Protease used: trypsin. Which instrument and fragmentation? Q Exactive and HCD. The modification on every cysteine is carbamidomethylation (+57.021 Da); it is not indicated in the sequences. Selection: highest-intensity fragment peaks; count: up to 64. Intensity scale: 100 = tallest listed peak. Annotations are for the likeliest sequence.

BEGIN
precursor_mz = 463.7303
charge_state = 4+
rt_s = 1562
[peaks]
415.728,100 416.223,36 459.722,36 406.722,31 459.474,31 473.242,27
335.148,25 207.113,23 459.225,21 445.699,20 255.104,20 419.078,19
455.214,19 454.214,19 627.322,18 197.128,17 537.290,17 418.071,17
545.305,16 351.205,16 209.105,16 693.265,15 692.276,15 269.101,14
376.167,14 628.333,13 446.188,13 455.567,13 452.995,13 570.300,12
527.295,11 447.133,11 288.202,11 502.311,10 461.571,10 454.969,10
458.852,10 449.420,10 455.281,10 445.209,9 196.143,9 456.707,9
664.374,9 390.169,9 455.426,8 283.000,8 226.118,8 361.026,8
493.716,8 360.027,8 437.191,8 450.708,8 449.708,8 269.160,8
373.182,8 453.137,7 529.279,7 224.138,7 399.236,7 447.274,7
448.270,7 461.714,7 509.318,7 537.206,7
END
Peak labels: [(288.20, "y2 +LR"), (545.31, "y4 +EQ"), (351.21, "y5^2 +R"), (415.73, "y6^2 +E"), (473.24, "y7^2 +D"), (537.29, "y8^2 +K"), (537.21, "b4"), (454.21, "b7^2 +LEK"), (399.24, "y3-NH3"), (527.30, "y4-H2O"), (406.72, "y6-H2O^2"), (224.14, "b2-H2O"), (445.21, "b7-H2O^2"), (445.70, "b7-NH3^2"), (459.23, "precursor-H2O^4"), (459.47, "precursor-NH3^4"), (459.72, "precursor-NH3^4 13C")]
Best candidate: QLQELEKDEREQLR, carrying a potassium ion in place of a proton (+37.956 Da) at an undetermined site [fairly high]
Protein: E3 ubiquitin-protein ligase TRIM21 (TRIM21, P19474) | Position in protein: 196-209 | Organism: Homo sapiens